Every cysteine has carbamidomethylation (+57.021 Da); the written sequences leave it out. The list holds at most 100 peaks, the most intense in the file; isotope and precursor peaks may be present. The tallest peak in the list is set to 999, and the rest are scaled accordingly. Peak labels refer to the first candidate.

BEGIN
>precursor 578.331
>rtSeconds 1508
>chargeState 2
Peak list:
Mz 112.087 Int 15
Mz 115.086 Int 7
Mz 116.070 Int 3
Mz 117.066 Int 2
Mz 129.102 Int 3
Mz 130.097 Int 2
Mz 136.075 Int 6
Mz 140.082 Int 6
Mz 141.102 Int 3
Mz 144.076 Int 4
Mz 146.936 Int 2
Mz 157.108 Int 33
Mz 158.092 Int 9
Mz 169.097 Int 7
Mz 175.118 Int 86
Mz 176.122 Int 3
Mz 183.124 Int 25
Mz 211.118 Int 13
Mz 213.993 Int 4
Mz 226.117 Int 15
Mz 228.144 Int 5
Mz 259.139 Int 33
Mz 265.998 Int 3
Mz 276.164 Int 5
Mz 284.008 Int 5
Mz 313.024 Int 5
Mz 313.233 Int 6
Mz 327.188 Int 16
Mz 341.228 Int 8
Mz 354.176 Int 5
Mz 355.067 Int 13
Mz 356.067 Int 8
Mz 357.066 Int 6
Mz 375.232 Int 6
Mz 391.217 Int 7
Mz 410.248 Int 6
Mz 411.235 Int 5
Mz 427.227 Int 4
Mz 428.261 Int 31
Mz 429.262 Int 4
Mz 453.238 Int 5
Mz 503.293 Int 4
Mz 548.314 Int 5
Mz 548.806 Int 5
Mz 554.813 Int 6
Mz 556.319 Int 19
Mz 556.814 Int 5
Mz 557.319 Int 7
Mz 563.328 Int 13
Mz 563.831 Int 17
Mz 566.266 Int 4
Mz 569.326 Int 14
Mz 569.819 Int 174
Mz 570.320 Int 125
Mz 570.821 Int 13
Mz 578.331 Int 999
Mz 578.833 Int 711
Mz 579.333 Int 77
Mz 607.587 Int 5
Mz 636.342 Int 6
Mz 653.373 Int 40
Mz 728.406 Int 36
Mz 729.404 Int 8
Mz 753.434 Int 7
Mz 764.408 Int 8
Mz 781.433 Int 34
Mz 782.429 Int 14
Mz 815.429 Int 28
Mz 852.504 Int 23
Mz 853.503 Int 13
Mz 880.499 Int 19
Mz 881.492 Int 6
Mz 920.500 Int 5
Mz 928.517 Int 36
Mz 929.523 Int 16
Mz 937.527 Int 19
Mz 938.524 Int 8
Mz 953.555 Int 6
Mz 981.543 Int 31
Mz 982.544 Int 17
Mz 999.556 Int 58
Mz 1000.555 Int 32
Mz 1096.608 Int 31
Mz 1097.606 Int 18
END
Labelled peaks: 175.118 [y1 +R], 276.164 [y2 +T], 375.232 [y3 +V], 503.293 [y4 +Q], 728.406 [y6 +PQ], 815.429 [y7 +S], 928.517 [y8 +L], 999.556 [y9 +A], 228.144 [b2 +RA], 341.228 [b3 +L], 428.261 [b4 +S], 653.373 [b6 +PQ], 327.188 [b6^2], 781.433 [b7 +Q], 391.217 [b7^2], 880.499 [b8 +V], 981.543 [b9 +T], 157.108 [y1-H2O], 158.092 [y1-NH3], 259.139 [y2-NH3], 211.118 [b2-NH3], 410.248 [b4-H2O], 411.235 [b4-NH3], 636.342 [b6-NH3], 764.408 [b7-NH3], 313.233 [a3], 753.434 [a7], 852.504 [a8], 953.555 [a9], 569.326 [p-H2O^2], 569.819 [p-NH3^2], 578.331 [p^2], 226.117 [int PQ], 354.176 [int PQQ], 112.087 [Imm-R-NH3], 176.122 [y1 13C], 429.262 [b4 13C], 570.320 [p-NH3^2 13C], 570.821 [p-NH3^2 13C2], 578.833 [p^2 13C], 579.333 [p^2 13C2], 729.404 [y6 13C], 853.503 [a8 13C], 929.523 [y8 13C], 982.544 [b9 13C], 1000.555 [y9 13C]
Best match: RALSPQQVTR
Confidence: confident
Molecular formula: C48H86N18O15; Theoretical neutral mass: 1154.6520 Da; Explained intensity: 90%; Source protein: Protein delta homolog 1 (DLK1, P80370)

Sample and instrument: In terms of species, the sample is from Homo sapiens. Proteins were digested with trypsin. Fragmented using HCD.